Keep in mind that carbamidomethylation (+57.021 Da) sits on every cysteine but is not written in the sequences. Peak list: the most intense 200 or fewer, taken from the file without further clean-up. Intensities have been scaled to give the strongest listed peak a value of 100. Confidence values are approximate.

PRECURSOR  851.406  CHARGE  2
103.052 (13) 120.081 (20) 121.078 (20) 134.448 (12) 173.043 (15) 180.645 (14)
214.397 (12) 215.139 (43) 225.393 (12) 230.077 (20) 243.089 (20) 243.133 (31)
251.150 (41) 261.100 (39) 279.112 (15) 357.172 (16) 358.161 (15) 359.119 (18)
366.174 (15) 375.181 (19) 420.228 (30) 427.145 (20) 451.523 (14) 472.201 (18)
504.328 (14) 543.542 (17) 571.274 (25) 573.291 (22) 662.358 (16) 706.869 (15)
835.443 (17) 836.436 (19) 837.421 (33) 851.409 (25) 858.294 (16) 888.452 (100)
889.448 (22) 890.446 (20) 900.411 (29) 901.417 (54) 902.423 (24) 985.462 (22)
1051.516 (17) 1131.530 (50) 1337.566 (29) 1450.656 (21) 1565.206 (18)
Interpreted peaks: a2 215.139; b2 243.133; b3 358.161; int EDN 359.119; y3 420.228; b4 472.201; b5 571.274; y5 662.358; prec++ 851.409; y7 888.452; y7 isotope 889.448; y7 2nd isotope 890.446; y9 1131.530
Putative peptide: IEDNVDQPEEICIK
ID confidence: high, 99%
Not ruled out: none found
PTMs: only the fixed ones | Explained intensity: 37% | Bonds covered: 7 of 13 | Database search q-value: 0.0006 | Taxon: Physcomitrium patens | Observed mass: 1700.797 Da

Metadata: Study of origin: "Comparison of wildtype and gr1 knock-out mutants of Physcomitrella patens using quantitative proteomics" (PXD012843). Source organism: Physcomitrium patens. Recorded for this sample: material: protonema; treatment: low light; mixed genotypes: wild type background (plastid roGFP2 sensor line) and gr1 knockout. Digestion enzyme: trypsin. Spectra from Q Exactive, fragmentation method HCD.